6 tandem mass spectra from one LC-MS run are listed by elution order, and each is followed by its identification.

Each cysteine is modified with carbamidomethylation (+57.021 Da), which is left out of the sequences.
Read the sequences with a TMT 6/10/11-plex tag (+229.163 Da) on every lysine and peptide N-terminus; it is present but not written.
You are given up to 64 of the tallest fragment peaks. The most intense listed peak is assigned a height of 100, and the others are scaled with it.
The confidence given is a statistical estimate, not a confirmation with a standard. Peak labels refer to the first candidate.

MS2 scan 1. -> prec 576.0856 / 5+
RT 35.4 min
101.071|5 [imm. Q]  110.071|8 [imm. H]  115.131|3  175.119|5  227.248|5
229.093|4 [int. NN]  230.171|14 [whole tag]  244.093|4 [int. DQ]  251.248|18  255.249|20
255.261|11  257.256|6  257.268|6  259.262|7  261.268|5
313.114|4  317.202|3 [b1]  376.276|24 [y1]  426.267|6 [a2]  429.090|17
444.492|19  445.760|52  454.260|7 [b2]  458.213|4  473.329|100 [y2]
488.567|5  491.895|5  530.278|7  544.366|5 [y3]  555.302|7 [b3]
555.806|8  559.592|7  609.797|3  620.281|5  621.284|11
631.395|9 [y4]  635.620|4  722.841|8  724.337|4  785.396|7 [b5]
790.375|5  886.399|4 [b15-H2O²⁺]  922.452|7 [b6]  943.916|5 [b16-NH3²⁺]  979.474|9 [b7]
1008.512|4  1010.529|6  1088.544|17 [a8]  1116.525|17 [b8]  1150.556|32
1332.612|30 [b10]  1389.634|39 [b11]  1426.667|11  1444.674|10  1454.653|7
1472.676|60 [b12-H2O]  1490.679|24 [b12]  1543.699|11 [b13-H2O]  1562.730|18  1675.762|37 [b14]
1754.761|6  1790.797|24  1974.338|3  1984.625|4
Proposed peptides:
  SHTTEHGHTDGTANNNVDQSAPK	99%
Chemical formula: C112[13C]8H188N36[15N]2O44 | Error: +2.3 ppm | Intensity explained: 55%

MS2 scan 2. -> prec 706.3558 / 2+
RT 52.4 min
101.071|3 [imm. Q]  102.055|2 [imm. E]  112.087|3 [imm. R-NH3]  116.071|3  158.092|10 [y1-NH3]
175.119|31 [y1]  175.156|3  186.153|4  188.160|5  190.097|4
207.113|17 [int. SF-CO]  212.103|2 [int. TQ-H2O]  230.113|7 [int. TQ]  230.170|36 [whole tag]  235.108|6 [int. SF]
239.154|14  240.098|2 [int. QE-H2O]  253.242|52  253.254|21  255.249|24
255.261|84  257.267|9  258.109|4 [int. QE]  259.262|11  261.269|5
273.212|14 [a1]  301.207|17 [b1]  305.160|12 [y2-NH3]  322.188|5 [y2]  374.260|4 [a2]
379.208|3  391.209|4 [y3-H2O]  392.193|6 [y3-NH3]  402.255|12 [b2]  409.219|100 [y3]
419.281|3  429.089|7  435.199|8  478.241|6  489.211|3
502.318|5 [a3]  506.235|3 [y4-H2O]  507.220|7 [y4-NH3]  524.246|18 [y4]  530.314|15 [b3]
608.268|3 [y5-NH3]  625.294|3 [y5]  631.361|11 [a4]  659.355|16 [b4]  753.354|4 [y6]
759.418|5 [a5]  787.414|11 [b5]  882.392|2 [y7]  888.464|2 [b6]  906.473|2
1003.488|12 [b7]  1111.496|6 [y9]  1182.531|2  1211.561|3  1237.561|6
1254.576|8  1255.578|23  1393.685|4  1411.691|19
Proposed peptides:
  ATQEQTDSFR	99%
Chemical formula: C56[13C]4H95N16[15N]O22 | Error: +2.0 ppm | Intensity explained: 56%

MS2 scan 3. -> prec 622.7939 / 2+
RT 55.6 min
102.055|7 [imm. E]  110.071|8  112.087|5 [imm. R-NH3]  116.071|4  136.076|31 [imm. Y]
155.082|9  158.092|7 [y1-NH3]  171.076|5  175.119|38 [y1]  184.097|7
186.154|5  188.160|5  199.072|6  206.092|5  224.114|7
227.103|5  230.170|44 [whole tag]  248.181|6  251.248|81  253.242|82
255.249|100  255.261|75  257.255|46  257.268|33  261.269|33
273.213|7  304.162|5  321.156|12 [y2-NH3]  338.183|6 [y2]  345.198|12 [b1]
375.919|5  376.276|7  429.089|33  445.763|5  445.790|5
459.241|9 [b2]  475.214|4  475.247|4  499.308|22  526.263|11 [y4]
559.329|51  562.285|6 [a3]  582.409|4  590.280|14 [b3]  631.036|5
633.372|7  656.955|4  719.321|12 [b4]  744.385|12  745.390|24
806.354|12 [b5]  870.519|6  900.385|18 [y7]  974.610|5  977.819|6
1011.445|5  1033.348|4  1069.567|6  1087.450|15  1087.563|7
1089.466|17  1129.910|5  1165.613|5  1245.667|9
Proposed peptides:
  DNMESTYR	99%
Chemical formula: C48[13C]4H82N13[15N]O19S | Error: +2.1 ppm | Intensity explained: 23% | Species: Cyprinodon variegatus

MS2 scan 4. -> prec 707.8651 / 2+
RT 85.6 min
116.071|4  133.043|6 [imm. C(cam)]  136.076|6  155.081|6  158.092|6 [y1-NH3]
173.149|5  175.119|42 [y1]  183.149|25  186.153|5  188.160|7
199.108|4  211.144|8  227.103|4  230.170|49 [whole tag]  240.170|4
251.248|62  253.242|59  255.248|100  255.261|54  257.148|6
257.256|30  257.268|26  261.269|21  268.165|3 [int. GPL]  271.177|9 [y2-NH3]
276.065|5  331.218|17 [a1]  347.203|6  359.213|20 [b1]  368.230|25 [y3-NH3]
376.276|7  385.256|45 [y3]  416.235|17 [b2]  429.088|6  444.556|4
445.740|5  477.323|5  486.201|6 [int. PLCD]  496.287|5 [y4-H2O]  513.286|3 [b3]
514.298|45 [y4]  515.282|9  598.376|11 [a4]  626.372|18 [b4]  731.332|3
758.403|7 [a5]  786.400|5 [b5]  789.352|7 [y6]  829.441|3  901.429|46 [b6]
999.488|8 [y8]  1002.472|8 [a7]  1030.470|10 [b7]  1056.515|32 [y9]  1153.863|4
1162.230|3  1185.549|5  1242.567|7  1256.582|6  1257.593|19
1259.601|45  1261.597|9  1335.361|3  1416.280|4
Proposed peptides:
  EGPLCDEPIR	99%
Chemical formula: C57[13C]4H100N15[15N]O20S | Error: +2.2 ppm | Intensity explained: 43%

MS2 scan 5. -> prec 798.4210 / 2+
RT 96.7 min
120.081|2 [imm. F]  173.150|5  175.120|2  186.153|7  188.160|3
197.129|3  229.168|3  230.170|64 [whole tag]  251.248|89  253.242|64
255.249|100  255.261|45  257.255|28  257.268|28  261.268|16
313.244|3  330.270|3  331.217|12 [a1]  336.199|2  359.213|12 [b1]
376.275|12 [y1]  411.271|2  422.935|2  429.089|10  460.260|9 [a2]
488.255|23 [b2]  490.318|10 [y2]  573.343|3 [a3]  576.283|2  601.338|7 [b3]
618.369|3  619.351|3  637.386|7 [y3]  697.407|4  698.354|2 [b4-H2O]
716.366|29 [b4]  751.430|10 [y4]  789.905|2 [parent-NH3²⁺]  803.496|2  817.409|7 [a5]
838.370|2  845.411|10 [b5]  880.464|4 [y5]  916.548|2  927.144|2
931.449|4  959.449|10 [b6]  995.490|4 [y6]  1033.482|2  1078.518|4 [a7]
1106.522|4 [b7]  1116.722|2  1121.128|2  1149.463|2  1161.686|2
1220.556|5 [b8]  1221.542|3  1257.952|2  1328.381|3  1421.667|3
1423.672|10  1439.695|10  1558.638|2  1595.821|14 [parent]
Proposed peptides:
  EELDENFNK	99%
Chemical formula: C64[13C]8H112N14[15N]2O24 | Error: +1.9 ppm | Intensity explained: 35%

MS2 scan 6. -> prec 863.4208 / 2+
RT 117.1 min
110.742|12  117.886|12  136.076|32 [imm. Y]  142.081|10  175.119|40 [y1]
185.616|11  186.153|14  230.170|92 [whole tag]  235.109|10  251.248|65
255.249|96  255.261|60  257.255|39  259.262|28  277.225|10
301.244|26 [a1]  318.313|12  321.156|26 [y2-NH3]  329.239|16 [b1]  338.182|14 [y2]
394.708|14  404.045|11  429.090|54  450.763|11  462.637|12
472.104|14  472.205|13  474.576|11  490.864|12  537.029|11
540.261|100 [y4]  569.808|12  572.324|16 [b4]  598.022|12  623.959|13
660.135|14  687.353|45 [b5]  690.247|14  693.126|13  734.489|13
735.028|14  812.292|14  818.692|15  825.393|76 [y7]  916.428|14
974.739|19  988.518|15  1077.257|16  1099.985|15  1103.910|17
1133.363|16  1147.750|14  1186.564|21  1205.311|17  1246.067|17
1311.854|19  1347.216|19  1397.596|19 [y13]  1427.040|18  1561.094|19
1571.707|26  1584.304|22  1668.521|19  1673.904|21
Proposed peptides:
  VGADDVDGIDMAYR	99%
Chemical formula: C70[13C]4H117N18[15N]O26S | Error: +1.6 ppm | Intensity explained: 33% | Species: Cyprinodon variegatus

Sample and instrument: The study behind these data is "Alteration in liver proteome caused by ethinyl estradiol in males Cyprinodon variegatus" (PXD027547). Sample species: Cyprinodon variegatus. The digestion used trypsin. Recorded on LTQ Orbitrap Elite.